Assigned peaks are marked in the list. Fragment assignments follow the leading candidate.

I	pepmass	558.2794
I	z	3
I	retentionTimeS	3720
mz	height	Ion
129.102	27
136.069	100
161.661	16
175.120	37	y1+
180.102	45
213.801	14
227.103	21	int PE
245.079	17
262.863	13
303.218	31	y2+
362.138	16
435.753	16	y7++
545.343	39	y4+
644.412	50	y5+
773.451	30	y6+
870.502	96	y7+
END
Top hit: IM[Oxidation]ESYYPEVLEKR
Est. probability: 99%
Lower-ranked matches: none found
Modifications: oxidation on M2; Theoretical neutral mass: 1671.8178 Da; Error: -0.9 ppm; Share of listed intensity explained: 56%; Backbone bonds with an ion: 6 of 12; Organism: Streptococcus pneumoniae; Measured neutral mass: 1671.816 Da; Order not fixed by the main ion series: I1-Y6, L10-E11

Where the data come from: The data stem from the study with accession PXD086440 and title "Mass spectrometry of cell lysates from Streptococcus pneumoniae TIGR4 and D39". Organisms in this study: Streptococcus pneumoniae TIGR4 and Streptococcus pneumoniae D39. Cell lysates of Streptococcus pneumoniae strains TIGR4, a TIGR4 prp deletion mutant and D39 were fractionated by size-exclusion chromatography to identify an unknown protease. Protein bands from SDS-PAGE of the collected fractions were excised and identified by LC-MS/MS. Digestion: trypsin. Spectra from Q Exactive HF.